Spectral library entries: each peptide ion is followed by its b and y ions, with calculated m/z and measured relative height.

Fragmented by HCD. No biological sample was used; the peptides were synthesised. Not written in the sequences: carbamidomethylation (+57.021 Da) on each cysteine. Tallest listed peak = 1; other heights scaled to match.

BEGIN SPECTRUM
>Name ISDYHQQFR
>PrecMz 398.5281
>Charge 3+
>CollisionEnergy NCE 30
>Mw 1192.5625
m/e  rel_int  Annotation
878.427  0.10  y6
715.363  0.43  y5
578.305  1.00  y4
540.747  0.88  y8^2
497.230  0.20  y7^2
450.246  0.35  y3
439.717  0.61  y6^2
358.185  1.00  y5^2
322.187  0.14  y2
201.123  0.04  b2
175.119  0.27  y1
END SPECTRUM

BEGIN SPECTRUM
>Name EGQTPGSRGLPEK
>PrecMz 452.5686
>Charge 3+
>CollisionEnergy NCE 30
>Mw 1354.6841
m/e  rel_int  Annotation
940.521  0.03  y9
843.468  0.02  y8
613.828  0.03  y12^2
521.288  0.20  y10^2
470.764  1.00  y9^2
422.238  0.12  y8^2
393.727  0.01  y7^2
373.208  0.09  y3
147.113  0.10  y1
END SPECTRUM

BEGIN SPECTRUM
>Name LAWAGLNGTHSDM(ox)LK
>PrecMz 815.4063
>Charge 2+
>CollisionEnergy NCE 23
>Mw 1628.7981
m/e  rel_int  Annotation
1483.700  0.07  b14
1445.684  0.09  y13
1259.605  0.27  y12
1223.580  0.08  b12
1188.568  0.52  y11
1131.546  0.08  y10
1021.521  0.12  b10
1018.462  0.37  y9
904.419  0.25  y8
847.398  0.09  y7
783.415  0.97  b8
758.864  0.19  y14^2
746.350  0.09  y6
723.346  1.00  y13^2
685.812  0.08  b13^2
630.306  0.32  y12^2
612.350  0.13  b6
609.291  0.17  y5
594.788  0.19  y11^2
499.266  0.12  b5
442.245  0.23  b4
407.232  0.09  y3
371.208  0.27  b3
185.128  0.07  b2
147.113  0.07  y1
END SPECTRUM